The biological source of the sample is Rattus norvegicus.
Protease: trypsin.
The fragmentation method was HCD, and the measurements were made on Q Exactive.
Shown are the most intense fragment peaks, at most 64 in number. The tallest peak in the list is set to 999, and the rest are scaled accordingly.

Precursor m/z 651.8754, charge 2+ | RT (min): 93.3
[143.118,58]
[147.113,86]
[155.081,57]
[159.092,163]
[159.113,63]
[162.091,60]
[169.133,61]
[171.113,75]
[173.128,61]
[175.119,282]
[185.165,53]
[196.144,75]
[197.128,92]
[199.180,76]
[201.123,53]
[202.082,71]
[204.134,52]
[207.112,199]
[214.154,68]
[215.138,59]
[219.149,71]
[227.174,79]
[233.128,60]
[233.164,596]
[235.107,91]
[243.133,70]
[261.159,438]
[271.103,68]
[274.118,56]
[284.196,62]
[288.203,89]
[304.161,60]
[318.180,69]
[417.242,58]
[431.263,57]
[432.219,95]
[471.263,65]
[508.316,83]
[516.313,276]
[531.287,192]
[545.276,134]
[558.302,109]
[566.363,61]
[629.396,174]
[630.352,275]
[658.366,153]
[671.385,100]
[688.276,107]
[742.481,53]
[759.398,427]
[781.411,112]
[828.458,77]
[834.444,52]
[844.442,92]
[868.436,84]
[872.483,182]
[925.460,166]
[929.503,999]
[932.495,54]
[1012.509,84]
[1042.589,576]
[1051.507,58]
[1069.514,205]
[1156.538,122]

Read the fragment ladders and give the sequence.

Given a precursor m/z of 651.8754 and a charge of 2+, the neutral mass equals 1301.736 Da.

y ions read from the C-terminal end; the starting point is water plus a proton (19.018):
y1 175.119: +156.101 = R
y2 304.161: +129.042 = E
y3 432.219: +128.058 = Q
y4 531.287: +99.068 = V
y5 630.352: +99.065 = V
y6 759.398: +129.046 = E
y7 872.483: +113.085 = L/I
y8 929.503: +57.020 = G
y9 1042.589: +113.086 = L/I
Last y -> MH+ (whole peptide): 260.15 = maybe F + L/I; order not shown

Starting from a proton (1.007), the b series reads from the N-terminus:
b2 261.159: +260.152 = maybe F + L/I; order not shown
b4 431.263: +170.104 = maybe A + V, or G + L/I; order not shown

The steps fix <260.152>LGLEVVQER, where a mass stands for residues that they leave open. I and L are not distinguished.

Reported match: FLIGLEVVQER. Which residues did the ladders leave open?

260.152: FL, 260.152 by calculation
Total: 1301.734 Da calculated, 1301.736 Da from the precursor.

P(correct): 99%
Interpreted peaks: {"929.503": "y8", "233.164": "a2", "1042.589": "y9", "261.159": "b2", "759.398": "y6", "175.119": "y1", "630.352": "y5", "531.287": "y4", "872.483": "y7", "432.219": "y3", "227.174": "int LI", "199.180": "int LI-CO", "171.113": "int IG", "243.133": "int LE", "284.196": "int LIG", "304.161": "y2", "215.138": "int LE-CO", "143.118": "int IG-CO", "431.263": "b4"}